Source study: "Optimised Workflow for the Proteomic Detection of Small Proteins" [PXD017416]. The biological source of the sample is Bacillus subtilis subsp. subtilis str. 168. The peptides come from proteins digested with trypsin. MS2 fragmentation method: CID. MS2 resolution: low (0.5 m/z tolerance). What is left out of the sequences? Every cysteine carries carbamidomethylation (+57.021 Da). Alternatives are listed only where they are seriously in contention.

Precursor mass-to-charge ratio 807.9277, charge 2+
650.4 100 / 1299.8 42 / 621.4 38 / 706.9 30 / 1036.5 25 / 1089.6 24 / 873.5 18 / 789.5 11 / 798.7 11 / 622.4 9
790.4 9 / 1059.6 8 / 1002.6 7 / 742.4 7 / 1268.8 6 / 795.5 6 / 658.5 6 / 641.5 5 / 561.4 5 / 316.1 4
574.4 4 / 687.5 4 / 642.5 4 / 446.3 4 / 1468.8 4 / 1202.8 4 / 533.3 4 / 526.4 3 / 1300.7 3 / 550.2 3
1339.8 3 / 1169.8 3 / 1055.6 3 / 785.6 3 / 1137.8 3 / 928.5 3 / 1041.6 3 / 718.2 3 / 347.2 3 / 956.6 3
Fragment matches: b3 = 316.1 | y3 = 347.2 | y4 = 446.3 | b5 = 526.4 | y5 = 574.4 | y12-H2O^2 = 641.5 | y12^2 = 650.4 | y6 = 687.5 | y13^2 = 706.9 | b7 = 742.4 | y8 = 873.5 | b9 = 928.5 | y9 = 1002.6 | b10 = 1041.6 | y10 = 1089.6 | b11 = 1169.8 | y11 = 1202.8 | b12 = 1268.8 | y12 = 1299.8 | y12+i = 1300.7 | b13 = 1339.8 | b14 = 1468.8
Sequences that fit:
1. MALPISEGELQVAEK, probability 99%
Elemental formula: C70H119N17O24S
Monoisotopic mass: 1613.8335 Da
Precursor mass error: +4.6 ppm
Intensity explained: 65%
Bonds covered: 12 of 14
Source protein: Immunity protein YqcF (yqcF, P45941)
Position in protein: 152-166
Organism: Bacillus subtilis
Specificity: one end was not made by the enzyme
Residues whose order the peaks leave open: M1-A2, G8-E9